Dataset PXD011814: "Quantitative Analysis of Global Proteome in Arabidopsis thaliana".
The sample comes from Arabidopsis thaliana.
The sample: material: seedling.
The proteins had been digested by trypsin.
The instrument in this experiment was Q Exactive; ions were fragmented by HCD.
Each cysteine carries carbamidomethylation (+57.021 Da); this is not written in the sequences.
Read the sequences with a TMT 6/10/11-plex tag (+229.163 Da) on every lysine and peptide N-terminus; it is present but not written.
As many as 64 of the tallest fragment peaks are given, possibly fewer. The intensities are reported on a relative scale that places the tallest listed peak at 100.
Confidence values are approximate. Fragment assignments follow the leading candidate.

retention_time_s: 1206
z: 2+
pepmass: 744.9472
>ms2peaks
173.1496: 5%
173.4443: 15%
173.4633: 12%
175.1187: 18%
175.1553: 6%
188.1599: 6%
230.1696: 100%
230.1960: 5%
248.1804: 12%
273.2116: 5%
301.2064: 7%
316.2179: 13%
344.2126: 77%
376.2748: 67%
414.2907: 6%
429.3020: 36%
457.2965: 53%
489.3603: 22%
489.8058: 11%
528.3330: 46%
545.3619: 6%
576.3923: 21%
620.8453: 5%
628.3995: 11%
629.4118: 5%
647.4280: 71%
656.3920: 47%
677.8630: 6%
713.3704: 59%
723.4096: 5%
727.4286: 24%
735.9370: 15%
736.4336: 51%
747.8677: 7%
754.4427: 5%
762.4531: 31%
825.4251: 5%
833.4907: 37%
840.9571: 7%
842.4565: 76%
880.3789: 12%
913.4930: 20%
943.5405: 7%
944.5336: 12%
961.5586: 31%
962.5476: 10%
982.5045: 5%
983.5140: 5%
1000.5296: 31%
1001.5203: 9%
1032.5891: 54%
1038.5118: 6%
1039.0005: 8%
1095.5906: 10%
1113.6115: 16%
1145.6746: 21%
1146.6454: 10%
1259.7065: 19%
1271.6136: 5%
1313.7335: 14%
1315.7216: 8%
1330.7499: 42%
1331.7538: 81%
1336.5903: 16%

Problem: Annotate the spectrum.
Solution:
376.2748	y1 +K
489.3603	y2 +I
576.3923	y3 +S
647.4280	y4 +A
762.4531	y5 +D
833.4907	y6 +A
961.5586	y7 +Q
1032.5891	y8 +A
1145.6746	y9 +I
344.2126	b1 +N
457.2965	b2 +I
528.3330	b3 +A
656.3920	b4 +Q
727.4286	b5 +A
842.4565	b6 +D
913.4930	b7 +A
1000.5296	b8 +S
1113.6115	b9 +I
629.4118	y4-H2O
943.5405	y7-H2O
825.4251	b6-NH3
1095.5906	b9-H2O
316.2179	a1
429.3020	a2
628.3995	a4
735.9370	prec-H2O 2+
736.4336	prec-NH3 2+
230.1696	intact tag

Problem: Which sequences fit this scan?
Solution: NIAQADASIK
Probability: 0.90

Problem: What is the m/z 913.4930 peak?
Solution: m/z 913.4930 represents b7, namely the first 7 residues (NIAQADA), charge 1+.

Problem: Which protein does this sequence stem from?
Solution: D-3-phosphoglycerate dehydrogenase 3, chloroplastic (PGDH3, Q9LT69), residues 160 to 169; the same sequence is also encoded elsewhere (other genes: 2).

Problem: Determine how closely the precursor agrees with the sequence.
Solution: Theoretical m/z 744.9429; mass error +5.7 ppm.